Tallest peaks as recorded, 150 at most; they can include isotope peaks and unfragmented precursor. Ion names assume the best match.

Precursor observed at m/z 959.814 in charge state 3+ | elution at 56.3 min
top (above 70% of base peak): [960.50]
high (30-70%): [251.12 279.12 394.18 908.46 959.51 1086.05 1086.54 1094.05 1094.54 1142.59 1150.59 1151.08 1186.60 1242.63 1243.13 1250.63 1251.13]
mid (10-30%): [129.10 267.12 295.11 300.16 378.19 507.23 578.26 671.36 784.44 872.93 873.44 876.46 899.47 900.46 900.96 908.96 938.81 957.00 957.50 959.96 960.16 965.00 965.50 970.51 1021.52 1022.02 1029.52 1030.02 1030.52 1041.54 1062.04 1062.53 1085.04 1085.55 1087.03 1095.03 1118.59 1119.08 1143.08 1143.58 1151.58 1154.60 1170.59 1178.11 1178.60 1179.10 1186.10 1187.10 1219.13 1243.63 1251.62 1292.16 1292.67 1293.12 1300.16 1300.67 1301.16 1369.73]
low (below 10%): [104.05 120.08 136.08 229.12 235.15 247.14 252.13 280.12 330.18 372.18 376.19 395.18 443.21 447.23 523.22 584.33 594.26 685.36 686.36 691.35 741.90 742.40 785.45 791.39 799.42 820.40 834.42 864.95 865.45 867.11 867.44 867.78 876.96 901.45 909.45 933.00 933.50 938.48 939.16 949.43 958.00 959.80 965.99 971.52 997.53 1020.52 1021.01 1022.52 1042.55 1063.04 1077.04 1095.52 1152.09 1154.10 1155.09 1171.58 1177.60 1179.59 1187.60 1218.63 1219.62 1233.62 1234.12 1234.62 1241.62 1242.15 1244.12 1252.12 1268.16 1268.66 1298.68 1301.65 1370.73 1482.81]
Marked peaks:
104.05  Imm-M
120.08  Imm-F
229.12  int. VE
247.14  int. FV
251.12  a2
252.13  a2 isotope
279.12  b2
280.12  b2 isotope
300.16  int. VEA
372.18  int. LEE
376.19  int. FVE
378.19  b3
443.21  int. EALE
447.23  int. FVEA
507.23  b4
578.26  b5
584.33  y5
671.36  y6
685.36  y13 2+
691.35  b6
741.90  y14 2+
742.40  y14 2+ isotope
784.44  y7
785.45  y7 isotope
799.42  y15 2+
820.40  b7
867.11  y24 3+
867.44  y24 3+ isotope
867.78  y24 3+ 2nd isotope
872.93  y16 2+
873.44  y16 2+ isotope
876.46  y17-CH4SO 2+
876.96  y17-CH4SO 2+ isotope
899.47  y8
908.46  y17 2+
908.96  y17 2+ isotope
909.45  y17 2+ 2nd isotope
933.00  y18-CH4SO 2+
933.50  y18-CH4SO 2+ isotope
938.48  parent-CH4SO 3+
938.81  parent-CH4SO 3+ isotope
939.16  parent-CH4SO 3+ 2nd isotope
949.43  b8
965.00  y18 2+
965.50  y18 2+ isotope
965.99  y18 2+ 2nd isotope
970.51  y9
971.52  y9 isotope
997.53  y19-CH4SO 2+
1020.52  y19-H2O 2+
1021.01  y19-H2O 2+ isotope
1029.52  y19 2+
1030.02  y19 2+ isotope
1030.52  y19 2+ 2nd isotope
1041.54  y10
1042.55  y10 isotope
1062.04  y20-CH4SO 2+
1085.04  y20-H2O 2+
1085.55  y20-H2O 2+ isotope
1094.05  y20 2+
1118.59  y21-CH4SO 2+
1150.59  y21 2+
1151.08  y21 2+ isotope
1151.58  y21 2+ 2nd isotope
1152.09  y21 2+ 3rd isotope
1154.10  y22-CH4SO 2+
1154.60  y22-CH4SO 2+ isotope
1155.09  y22-CH4SO 2+ 2nd isotope
1170.59  y11
1171.58  y11 isotope
1177.60  y22-NH3 2+
1186.10  y22 2+
1186.60  y22 2+ isotope
1187.10  y22 2+ 2nd isotope
1187.60  y22 2+ 3rd isotope
1218.63  y23-CH4SO 2+
1219.13  y23-CH4SO 2+ isotope
1219.62  y23-CH4SO 2+ 2nd isotope
1241.62  y23-H2O 2+
1250.63  y23 2+
1251.13  y23 2+ isotope
1268.16  y24-CH4SO 2+
1268.66  y24-CH4SO 2+ isotope
1298.68  y12
1300.16  y24 2+
1300.67  y24 2+ isotope
1301.16  y24 2+ 2nd isotope
1301.65  y24 2+ 3rd isotope
1369.73  y13
1370.73  y13 isotope
1482.81  y14
Top candidate: MFVEALEEIAM(ox)DIAKEAADLSKH(ox)AGR
ID confidence: 99%
Modifications: oxidation on M11 and oxidation on H23 | Formula: C123H201N33O42S2 | Explained intensity: 54% | Protein: Archaeal histone A (HMmA, Q6M085) | Taxon: Methanococcus maripaludis

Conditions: The study covers Nitratidesulfovibrio vulgaris str. Hildenborough and Methanococcus maripaludis S2. Sample conditions: treatment: monoculture; material: whole cells; medium: CCMA medium, anaerobic, 37 °C; time: stationary phase. For digestion, trypsin was used. Spectra were acquired by HCD fragmentation; the instrument was Orbitrap Exploris 480.